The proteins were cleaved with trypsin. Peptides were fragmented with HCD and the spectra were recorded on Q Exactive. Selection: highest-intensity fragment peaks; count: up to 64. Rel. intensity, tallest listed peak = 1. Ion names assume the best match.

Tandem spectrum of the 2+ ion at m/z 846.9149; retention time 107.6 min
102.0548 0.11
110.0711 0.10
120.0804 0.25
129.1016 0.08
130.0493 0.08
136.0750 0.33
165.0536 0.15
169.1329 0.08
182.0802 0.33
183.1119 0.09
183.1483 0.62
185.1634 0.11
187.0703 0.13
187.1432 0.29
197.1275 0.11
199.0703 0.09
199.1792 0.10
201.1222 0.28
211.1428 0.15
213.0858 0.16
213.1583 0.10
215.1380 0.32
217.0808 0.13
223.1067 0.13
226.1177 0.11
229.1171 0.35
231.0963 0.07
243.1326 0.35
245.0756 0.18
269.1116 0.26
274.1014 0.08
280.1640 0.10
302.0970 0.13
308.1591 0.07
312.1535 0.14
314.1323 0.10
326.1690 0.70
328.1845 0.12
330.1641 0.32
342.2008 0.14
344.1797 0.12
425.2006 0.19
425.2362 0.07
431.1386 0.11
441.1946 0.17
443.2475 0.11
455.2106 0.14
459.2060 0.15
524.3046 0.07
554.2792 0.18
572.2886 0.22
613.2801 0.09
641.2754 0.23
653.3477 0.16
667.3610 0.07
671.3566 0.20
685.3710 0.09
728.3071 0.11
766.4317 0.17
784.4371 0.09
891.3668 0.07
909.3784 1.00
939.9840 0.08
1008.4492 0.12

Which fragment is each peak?
182.0802 is y1, 269.1116 is y2, 909.3784 is y8, 1008.4492 is y9, 243.1326 is b2, 344.1797 is b3, 572.2886 is b5, 685.3710 is b6, 784.4371 is b7, 891.3668 is y8-H2O, 326.1690 is b3-H2O, 554.2792 is b5-H2O, 667.3610 is b6-H2O, 766.4317 is b7-H2O, 215.1380 is a2, 274.1014 is internal GES, 302.0970 is internal DEG, 312.1535 is internal TID-H2O, 328.1845 is internal DIV, 330.1641 is internal TID, 342.2008 is internal IDI, 425.2362 is internal DIVP, 431.1386 is internal DEGE, 443.2475 is internal TIDI, 455.2106 is internal PIDE, 459.2060 is internal ETID, 641.2754 is internal PIDEGE, 102.0548 is imm. E, 136.0750 is imm. Y

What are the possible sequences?
IETIDIVPIDEGESY (98%)

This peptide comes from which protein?
Bm6990 (Bm6990, A0A1U7F3R9), residues 1919 to 1933 (shared; other genes: 1).

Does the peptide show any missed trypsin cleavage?
None were missed.

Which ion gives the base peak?
The identity of the m/z 909.3784 peak is y8: the last 8 residues (PIDEGESY), charge 1+.